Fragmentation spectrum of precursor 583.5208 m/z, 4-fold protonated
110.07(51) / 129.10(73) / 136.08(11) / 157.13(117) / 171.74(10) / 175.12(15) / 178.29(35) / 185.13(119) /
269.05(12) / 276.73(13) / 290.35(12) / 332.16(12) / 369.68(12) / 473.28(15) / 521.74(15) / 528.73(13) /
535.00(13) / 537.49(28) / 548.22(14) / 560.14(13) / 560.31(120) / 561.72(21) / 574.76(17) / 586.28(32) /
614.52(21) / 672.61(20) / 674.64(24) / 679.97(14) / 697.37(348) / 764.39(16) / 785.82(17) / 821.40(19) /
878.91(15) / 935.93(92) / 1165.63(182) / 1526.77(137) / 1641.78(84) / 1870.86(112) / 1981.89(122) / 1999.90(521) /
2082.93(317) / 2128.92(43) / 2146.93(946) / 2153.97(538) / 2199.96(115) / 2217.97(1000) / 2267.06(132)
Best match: IAM[Oxidation]ENDDGRTEEEKHSAVQR (confidence 99%)
Modifications: oxidation on M3 | Elemental formula: C92H151N31O38S | Theoretical neutral mass: 2330.0557 Da | Precursor error: -0.7 ppm | Explained intensity: 87% | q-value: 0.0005 | Taxon: Mus musculus | Observed mass: 2330.054 Da | Order taken from the database: G8-K14, A17-Q19
Matched peaks: y19 (2217.97), y18 (2146.93), y19-CH4SO (2153.97), y17 (1999.90), y6 (697.37), y18-CH4SO (2082.93), y13 (1526.77), y17-H2O (1981.89), y5 (560.31), b2 (185.13), a2 (157.13), y19-H2O (2199.96), y16 (1870.86), y16(2+) (935.93), y14 (1641.78), H immonium (110.07), y18-H2O (2128.92), y15(3+) (586.28), y18(4+) (537.49), y14(2+) (821.40), y4 (473.28), y15(2+) (878.91), y1 (175.12), b3 (332.16)

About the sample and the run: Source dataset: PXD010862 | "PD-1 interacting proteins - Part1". Sample source (organism): Mus musculus. Sample details: material: CD4+ effector T cells; extract: Strep-Tactin affinity purification of PD-1 complexes. Proteolysis was carried out with trypsin. Data acquired on Orbitrap Fusion Lumos. The peak lists were processed by MaxQuant, which moves fragments of known charge to their 1+ m/z.